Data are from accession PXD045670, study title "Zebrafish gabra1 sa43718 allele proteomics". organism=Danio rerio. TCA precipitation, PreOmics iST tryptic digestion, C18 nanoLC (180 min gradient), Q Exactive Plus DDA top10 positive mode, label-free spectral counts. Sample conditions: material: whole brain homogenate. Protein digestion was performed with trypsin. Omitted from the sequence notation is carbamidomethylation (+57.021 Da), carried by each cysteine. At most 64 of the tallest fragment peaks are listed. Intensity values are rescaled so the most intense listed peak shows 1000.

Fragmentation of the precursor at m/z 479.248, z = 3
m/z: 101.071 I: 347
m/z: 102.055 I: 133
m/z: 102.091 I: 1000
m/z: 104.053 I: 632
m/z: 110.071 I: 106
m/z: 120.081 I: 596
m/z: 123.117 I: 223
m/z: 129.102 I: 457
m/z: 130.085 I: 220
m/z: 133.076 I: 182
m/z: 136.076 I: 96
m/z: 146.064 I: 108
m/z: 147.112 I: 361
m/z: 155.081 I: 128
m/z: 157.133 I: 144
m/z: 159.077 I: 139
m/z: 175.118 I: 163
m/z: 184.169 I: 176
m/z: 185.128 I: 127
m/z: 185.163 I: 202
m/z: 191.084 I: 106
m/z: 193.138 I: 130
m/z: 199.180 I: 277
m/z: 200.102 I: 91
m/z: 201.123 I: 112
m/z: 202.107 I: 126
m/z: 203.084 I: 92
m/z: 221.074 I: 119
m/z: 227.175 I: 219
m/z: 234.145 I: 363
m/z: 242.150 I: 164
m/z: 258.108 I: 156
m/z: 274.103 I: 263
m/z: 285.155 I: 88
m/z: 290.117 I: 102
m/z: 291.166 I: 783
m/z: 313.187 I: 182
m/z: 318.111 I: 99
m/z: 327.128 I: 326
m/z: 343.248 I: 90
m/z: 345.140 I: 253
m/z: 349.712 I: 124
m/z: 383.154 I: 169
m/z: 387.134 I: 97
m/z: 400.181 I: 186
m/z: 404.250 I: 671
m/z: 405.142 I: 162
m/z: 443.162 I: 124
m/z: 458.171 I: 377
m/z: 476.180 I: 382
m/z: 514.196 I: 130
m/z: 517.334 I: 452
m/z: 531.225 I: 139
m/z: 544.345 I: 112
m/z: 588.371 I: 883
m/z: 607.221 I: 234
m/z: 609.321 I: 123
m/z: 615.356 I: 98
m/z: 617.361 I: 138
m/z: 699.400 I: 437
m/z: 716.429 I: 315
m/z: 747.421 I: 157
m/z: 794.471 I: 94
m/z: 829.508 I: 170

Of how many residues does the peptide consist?
The peptide has 14 residues.

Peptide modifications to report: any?
The answer is no.

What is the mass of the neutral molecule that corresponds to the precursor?
It comes to 1434.722 Da, via (m/z − 1.00728) × 3.

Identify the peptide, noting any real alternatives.
MSADAMLQALLGSK, 0.99

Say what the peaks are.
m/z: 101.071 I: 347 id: imm Q
m/z: 102.055 I: 133 id: ?
m/z: 102.091 I: 1000 id: ?
m/z: 104.053 I: 632 id: imm M
m/z: 110.071 I: 106 id: ?
m/z: 120.081 I: 596 id: ?
m/z: 123.117 I: 223 id: ?
m/z: 129.102 I: 457 id: y(1)-H2O
m/z: 130.085 I: 220 id: y(1)-NH3
m/z: 133.076 I: 182 id: ?
m/z: 136.076 I: 96 id: ?
m/z: 146.064 I: 108 id: ?
m/z: 147.112 I: 361 id: y(1)
m/z: 155.081 I: 128 id: ?
m/z: 157.133 I: 144 id: internal-AL-CO
m/z: 159.077 I: 139 id: internal-SA
m/z: 175.118 I: 163 id: ?
m/z: 184.169 I: 176 id: ?
m/z: 185.128 I: 127 id: internal-AL
m/z: 185.163 I: 202 id: ?
m/z: 191.084 I: 106 id: a(2)
m/z: 193.138 I: 130 id: ?
m/z: 199.180 I: 277 id: internal-LL-CO
m/z: 200.102 I: 91 id: internal-QA
m/z: 201.123 I: 112 id: ?
m/z: 202.107 I: 126 id: ?
m/z: 203.084 I: 92 id: internal-AM
m/z: 221.074 I: 119 id: ?
m/z: 227.175 I: 219 id: internal-LL
m/z: 234.145 I: 363 id: y(2)
m/z: 242.150 I: 164 id: internal-LQ
m/z: 258.108 I: 156 id: internal-ADA
m/z: 274.103 I: 263 id: internal-SAD
m/z: 285.155 I: 88 id: ?
m/z: 290.117 I: 102 id: b(3)
m/z: 291.166 I: 783 id: y(3)
m/z: 313.187 I: 182 id: internal-LQA
m/z: 318.111 I: 99 id: internal-DAM
m/z: 327.128 I: 326 id: ?
m/z: 343.248 I: 90 id: ?
m/z: 345.140 I: 253 id: internal-SADA
m/z: 349.712 I: 124 id: y(7)-H2O²⁺
m/z: 383.154 I: 169 id: ?
m/z: 387.134 I: 97 id: b(4)-H2O
m/z: 400.181 I: 186 id: ?
m/z: 404.250 I: 671 id: y(4)
m/z: 405.142 I: 162 id: b(4)
m/z: 443.162 I: 124 id: ?
m/z: 458.171 I: 377 id: b(5)-H2O
m/z: 476.180 I: 382 id: b(5)
m/z: 514.196 I: 130 id: ?
m/z: 517.334 I: 452 id: y(5)
m/z: 531.225 I: 139 id: ?
m/z: 544.345 I: 112 id: ?
m/z: 588.371 I: 883 id: y(6)
m/z: 607.221 I: 234 id: b(6)
m/z: 609.321 I: 123 id: ?
m/z: 615.356 I: 98 id: ?
m/z: 617.361 I: 138 id: ?
m/z: 699.400 I: 437 id: y(7)-NH3
m/z: 716.429 I: 315 id: y(7)
m/z: 747.421 I: 157 id: ?
m/z: 794.471 I: 94 id: ?
m/z: 829.508 I: 170 id: y(8)

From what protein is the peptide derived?
Troponin I type 2a (Skeletal, fast), tandem duplicate 4 isoform X1 (tnni2a.4, A0A8M2BA47), residues 115 to 128; it is shared, with other genes numbering 1.

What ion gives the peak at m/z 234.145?
m/z 234.145 is labelled y(2), which refers to the last 2 residues (SK), charge 1+.

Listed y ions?
y1, y2, y3, y4, y5, y6, y7 and y8.

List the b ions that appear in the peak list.
b3, b4, b5 and b6.